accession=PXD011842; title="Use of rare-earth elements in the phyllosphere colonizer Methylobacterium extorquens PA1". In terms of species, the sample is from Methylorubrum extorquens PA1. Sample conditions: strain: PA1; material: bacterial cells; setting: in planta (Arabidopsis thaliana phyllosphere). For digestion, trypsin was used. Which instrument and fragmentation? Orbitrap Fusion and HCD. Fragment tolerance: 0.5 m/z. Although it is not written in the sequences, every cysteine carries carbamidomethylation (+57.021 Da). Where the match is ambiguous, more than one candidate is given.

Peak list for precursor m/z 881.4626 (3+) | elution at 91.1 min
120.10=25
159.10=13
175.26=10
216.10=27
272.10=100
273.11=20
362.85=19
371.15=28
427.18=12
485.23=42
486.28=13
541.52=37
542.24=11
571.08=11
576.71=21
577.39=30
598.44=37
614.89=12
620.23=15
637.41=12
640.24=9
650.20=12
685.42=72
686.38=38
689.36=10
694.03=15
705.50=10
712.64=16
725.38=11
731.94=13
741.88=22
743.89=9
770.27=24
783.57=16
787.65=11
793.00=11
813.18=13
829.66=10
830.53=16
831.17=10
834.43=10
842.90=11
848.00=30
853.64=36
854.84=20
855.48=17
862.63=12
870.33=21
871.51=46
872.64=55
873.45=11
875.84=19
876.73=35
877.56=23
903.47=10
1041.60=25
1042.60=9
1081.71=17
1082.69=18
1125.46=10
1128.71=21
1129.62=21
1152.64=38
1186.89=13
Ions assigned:
* 120.10 = Imm-F
* 159.10 = Imm-W
* 175.26 = y(1)
* 216.10 = b(2)
* 272.10 = y(2)
* 362.85 = b(7)²⁺
* 371.15 = y(3)
* 485.23 = y(4)
* 486.28 = y(4)+i
* 541.52 = b(10)²⁺
* 598.44 = y(5)
* 685.42 = y(6)
* 686.38 = y(6)+i
* 694.03 = b(13)²⁺
* 848.00 = y(23)³⁺
* 853.64 = b(8)
* 854.84 = b(8)+i
* 871.51 = y(7)
* 875.84 = parent-H2O³⁺
* 1041.60 = y(9)
* 1042.60 = y(9)+i
* 1081.71 = b(10)
* 1128.71 = y(10)
* 1152.64 = b(11)
Proposed sequence: TNARPLAELDAFSQSGLWSINVPR
Estimated confidence: 0.99
Modifications: none
Elemental formula: C117H184N34O36
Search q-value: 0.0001
Precursor neutral mass: 2641.366 Da